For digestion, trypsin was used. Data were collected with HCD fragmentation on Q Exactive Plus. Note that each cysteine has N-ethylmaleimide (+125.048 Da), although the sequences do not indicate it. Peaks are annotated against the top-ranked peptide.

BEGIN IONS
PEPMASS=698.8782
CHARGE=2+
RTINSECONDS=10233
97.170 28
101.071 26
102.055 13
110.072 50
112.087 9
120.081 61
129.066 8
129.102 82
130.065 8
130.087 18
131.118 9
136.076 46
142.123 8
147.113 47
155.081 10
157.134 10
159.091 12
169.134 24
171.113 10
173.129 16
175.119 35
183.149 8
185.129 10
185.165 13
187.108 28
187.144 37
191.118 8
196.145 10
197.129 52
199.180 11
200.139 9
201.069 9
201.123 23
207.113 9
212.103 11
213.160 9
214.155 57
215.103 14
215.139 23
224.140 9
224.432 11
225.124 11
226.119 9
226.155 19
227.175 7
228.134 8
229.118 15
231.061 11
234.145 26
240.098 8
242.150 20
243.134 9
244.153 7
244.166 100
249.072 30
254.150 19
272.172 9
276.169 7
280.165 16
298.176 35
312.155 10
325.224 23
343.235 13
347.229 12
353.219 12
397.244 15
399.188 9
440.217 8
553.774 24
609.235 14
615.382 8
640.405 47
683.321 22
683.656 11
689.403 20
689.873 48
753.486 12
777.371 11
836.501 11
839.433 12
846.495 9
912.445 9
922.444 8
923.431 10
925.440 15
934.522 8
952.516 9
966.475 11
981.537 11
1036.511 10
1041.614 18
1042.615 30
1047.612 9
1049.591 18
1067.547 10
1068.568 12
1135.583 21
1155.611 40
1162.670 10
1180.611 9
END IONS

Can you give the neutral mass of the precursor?
(m/z − 1.00728) × 2 = 1395.742 Da.

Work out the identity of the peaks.
mz,ion
147.113,y1 +K
244.166,y2 +P
343.235,y3 +V
640.405,y6 +PSI
753.486,y7 +L
981.537,y8 +C
1068.568,y9 +S
1155.611,y10 +S
242.150,b2 +QL
129.102,y1-H2O
130.087,y1-NH3
226.155,y2-H2O
325.224,y3-H2O
224.140,b2-H2O
225.124,b2-NH3
312.155,b3-NH3
399.188,b4-NH3
923.431,b8-H2O
1036.511,b9-H2O
1135.583,b10-H2O
101.071,a1
214.155,a2
689.873,prec-H2O++
280.165,int LPS-H2O
298.176,int LPS
397.244,int PSIV

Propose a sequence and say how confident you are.
1. QLSSCLPSIVPK (confidence 99%)

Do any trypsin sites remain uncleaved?
None present.

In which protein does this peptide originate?
Lethal (3) 80Fj, isoform A (l(3)80Fj, Q7PLL6), residues 1489 to 1500.

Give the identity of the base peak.
m/z 244.166: y2, the last 2 residues (PK), charge 1+.

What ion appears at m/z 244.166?
m/z 244.166 corresponds to y2, i.e. the last 2 residues (PK), charge 1+.